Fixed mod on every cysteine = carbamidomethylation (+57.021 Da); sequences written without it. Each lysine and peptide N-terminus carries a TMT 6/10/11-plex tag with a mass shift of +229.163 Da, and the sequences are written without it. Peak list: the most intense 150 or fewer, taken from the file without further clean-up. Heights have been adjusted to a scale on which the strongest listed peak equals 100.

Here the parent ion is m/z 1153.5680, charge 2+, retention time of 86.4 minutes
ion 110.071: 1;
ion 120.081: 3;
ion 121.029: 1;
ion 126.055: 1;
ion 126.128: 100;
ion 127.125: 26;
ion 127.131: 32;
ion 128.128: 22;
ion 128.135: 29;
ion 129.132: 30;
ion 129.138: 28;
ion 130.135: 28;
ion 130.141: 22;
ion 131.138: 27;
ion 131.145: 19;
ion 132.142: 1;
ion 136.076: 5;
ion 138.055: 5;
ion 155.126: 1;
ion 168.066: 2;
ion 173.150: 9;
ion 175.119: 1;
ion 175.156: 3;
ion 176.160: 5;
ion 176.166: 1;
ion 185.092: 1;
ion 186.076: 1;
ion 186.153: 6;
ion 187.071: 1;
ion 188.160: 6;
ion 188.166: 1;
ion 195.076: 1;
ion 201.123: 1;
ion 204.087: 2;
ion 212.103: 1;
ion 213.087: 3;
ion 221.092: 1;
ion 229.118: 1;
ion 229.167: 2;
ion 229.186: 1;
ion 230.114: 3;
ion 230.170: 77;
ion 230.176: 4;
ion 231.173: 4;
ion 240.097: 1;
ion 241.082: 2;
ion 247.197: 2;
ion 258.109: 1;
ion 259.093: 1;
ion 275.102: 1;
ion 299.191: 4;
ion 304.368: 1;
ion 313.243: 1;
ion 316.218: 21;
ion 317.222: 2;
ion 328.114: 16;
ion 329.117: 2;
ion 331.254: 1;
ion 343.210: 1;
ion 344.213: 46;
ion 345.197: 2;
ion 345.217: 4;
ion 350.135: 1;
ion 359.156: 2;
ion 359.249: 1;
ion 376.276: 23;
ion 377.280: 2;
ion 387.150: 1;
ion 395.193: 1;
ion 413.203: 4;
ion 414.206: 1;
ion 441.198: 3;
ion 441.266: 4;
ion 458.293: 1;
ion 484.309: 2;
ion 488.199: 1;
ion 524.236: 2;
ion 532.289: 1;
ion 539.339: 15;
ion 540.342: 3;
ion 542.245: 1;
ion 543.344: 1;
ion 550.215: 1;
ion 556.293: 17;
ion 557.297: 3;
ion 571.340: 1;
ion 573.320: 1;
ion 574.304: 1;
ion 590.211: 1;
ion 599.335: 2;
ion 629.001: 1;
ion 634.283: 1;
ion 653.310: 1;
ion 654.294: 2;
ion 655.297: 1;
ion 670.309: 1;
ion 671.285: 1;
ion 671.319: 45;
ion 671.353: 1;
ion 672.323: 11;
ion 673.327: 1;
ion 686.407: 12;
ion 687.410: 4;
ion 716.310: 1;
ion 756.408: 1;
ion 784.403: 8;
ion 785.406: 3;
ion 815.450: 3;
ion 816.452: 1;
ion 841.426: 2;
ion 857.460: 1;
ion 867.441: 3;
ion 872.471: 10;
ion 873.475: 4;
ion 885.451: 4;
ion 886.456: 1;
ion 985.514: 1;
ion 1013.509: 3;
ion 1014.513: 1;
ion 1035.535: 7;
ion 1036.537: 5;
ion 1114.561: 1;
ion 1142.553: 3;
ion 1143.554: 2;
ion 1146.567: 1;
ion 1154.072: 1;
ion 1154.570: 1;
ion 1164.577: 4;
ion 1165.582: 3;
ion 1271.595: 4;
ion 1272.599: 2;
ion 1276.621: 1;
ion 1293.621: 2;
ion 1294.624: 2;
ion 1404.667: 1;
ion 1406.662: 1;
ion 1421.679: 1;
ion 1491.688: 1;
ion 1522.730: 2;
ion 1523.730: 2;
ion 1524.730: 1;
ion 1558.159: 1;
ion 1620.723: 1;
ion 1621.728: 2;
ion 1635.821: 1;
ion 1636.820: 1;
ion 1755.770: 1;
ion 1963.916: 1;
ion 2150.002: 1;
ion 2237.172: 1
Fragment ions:
m/z 120.081: imm. F
m/z 126.128: tag reporter
m/z 127.125: tag reporter
m/z 127.131: tag reporter
m/z 128.128: tag reporter
m/z 128.135: tag reporter
m/z 129.132: tag reporter
m/z 129.138: tag reporter
m/z 130.135: tag reporter
m/z 130.141: tag reporter
m/z 131.138: tag reporter
m/z 131.145: tag reporter
m/z 132.142: tag reporter isotope
m/z 136.076: imm. Y
m/z 185.092: PD-CO internal
m/z 187.071: GE internal
m/z 201.123: DI-CO internal
m/z 212.103: TQ-H2O internal
m/z 213.087: PD internal
m/z 221.092: YG internal
m/z 229.118: DI internal
m/z 230.114: TQ internal
m/z 230.170: cleaved tag
m/z 231.173: cleaved tag isotope
m/z 240.097: QE-H2O internal
m/z 241.082: EE-H2O internal
m/z 258.109: QE internal
m/z 259.093: EE internal
m/z 316.218: a1
m/z 317.222: a1 isotope
m/z 328.114: PDD internal
m/z 329.117: PDD internal isotope
m/z 344.213: b1
m/z 345.217: b1 isotope
m/z 350.135: EYG internal
m/z 359.156: TQE internal
m/z 359.249: y1-NH3
m/z 376.276: y1
m/z 377.280: y1 isotope
m/z 387.150: QEE internal
m/z 441.198: PDDI internal
m/z 441.266: b2
m/z 488.199: TQEE internal
m/z 539.339: y2
m/z 540.342: y2 isotope
m/z 542.245: PDDIT internal
m/z 550.215: QEEY internal
m/z 556.293: b3
m/z 557.297: b3 isotope
m/z 653.310: b4-H2O
m/z 654.294: b4-NH3
m/z 655.297: b4-NH3 isotope
m/z 670.309: PDDITQ internal
m/z 671.319: b4
m/z 672.323: b4 isotope
m/z 673.327: b4 2nd isotope
m/z 686.407: y3
m/z 687.410: y3 isotope
m/z 756.408: a5
m/z 784.403: b5
m/z 785.406: b5 isotope
m/z 815.450: y4
m/z 816.452: y4 isotope
m/z 857.460: a6
m/z 867.441: b6-H2O
m/z 872.471: y5
m/z 873.475: y5 isotope
m/z 885.451: b6
m/z 886.456: b6 isotope
m/z 985.514: a7
m/z 1013.509: b7
m/z 1014.513: b7 isotope
m/z 1035.535: y6
m/z 1036.537: y6 isotope
m/z 1114.561: a8
m/z 1142.553: b8
m/z 1143.554: b8 isotope
m/z 1146.567: y7-H2O
m/z 1164.577: y7
m/z 1165.582: y7 isotope
m/z 1271.595: b9
m/z 1272.599: b9 isotope
m/z 1293.621: y8
m/z 1294.624: y8 isotope
m/z 1421.679: y9
m/z 1491.688: b11
m/z 1522.730: y10
m/z 1523.730: y10 isotope
m/z 1524.730: y10 2nd isotope
m/z 1620.723: b12
m/z 1621.728: b12 isotope
m/z 1635.821: y11
m/z 1636.820: y11 isotope
Likeliest peptide: NPDDITQEEYGEFYK (0.99)
Intensity explained: 89% | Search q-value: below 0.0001 | Source protein: Heat shock protein HSP 90-beta (HSP90AB1, P08238) | Observed mass: 2305.121 Da | Residues the ladder does not order: none

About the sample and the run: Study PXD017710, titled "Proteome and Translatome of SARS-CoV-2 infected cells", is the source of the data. Sample from Homo sapiens. Recorded for this sample: run type: fraction series; material: cells; fraction: 2. The enzyme used for digestion was trypsin. Instrument = Q Exactive HF; fragmentation = HCD.